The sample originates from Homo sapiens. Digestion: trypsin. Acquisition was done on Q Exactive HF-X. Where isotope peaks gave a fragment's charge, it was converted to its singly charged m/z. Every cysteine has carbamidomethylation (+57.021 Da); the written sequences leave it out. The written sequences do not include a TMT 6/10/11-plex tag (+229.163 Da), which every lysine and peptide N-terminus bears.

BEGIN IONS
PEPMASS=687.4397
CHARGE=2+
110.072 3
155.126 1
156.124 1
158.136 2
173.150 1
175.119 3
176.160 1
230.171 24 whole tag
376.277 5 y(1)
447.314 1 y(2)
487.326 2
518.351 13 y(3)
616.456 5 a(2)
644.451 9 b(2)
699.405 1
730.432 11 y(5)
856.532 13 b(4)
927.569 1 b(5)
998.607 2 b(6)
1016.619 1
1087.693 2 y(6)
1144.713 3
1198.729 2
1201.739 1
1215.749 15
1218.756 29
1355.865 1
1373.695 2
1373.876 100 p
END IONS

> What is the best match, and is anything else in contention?
* GKPDAAK	0.99

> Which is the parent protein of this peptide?
High mobility group protein B1 (HMGB1, P09429), residues 166 to 172.